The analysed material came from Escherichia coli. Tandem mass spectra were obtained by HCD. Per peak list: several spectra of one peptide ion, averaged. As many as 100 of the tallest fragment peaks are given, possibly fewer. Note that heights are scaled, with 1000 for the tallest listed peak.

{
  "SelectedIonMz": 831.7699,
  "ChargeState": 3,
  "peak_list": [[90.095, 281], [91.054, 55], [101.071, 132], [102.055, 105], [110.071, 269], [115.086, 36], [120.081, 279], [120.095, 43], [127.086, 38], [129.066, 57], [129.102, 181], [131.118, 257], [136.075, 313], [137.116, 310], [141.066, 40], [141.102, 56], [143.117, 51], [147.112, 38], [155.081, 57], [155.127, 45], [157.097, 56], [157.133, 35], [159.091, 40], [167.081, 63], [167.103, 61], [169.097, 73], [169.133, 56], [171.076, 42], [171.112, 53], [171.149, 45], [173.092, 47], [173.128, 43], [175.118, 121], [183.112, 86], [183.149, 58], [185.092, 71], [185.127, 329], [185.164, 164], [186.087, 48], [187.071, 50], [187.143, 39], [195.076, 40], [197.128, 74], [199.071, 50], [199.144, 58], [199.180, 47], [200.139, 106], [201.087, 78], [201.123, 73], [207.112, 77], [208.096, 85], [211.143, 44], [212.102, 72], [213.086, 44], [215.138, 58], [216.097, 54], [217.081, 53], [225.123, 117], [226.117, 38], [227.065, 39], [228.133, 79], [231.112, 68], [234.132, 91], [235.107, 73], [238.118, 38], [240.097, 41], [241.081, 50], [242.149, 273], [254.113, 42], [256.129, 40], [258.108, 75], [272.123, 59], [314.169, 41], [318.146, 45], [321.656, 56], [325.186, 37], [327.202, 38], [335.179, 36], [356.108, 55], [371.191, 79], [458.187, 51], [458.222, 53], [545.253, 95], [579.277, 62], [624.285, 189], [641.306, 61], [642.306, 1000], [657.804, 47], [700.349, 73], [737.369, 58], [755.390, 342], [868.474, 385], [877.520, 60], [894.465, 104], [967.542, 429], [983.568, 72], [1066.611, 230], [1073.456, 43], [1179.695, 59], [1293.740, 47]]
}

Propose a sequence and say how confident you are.
1. LQEDESFTNK[+8.0142]NIVVILPSSGER[+10.0083]: 0.99

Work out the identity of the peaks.
642.306 [y6]; 967.542 [y9]; 868.474 [y8]; 755.390 [y7]; 185.127 [y1]; 120.081 [imm(F)]; 242.149 [b2]; 1066.611 [y10]; 101.071 [imm(Q)]; 225.123 [b2-NH3]; 200.139 [int(NI-CO)]; 102.055 [imm(E)]; 545.253 [y5]; 228.133 [int(NI)]; 371.191 [b3]; 207.112 [int(SF-CO)]; 258.108 [int(QE)]; 235.107 [int(SF)]; 185.092 [int(PS)]; 167.081 [int(PS-H2O)]; 272.123 [int(PSS)]; 1179.695 [y11]; 199.144 [int(VV)]; 183.149 [int(LP-CO)]; 321.656 [y6^2]; 157.097 [int(PS-CO)]; 216.097 [int(TN)]; 217.081 [int(ES)]; 458.222 [y4]; 458.187 [int(PSSGE)]; 199.071 [int(ES-H2O)]; 187.071 [int(GE)]; 1293.740 [y12]; 657.804 [b11^2]; 171.149 [int(VV-CO)]; 211.143 [int(LP)]; 254.113 [int(PSS-H2O)]; 240.097 [int(QE-H2O)]; 314.169 [y2]; 327.202 [int(NIV)]

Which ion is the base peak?
Peak at m/z 642.306, assigned y6: the last 6 residues (PSSGER), charge 1+.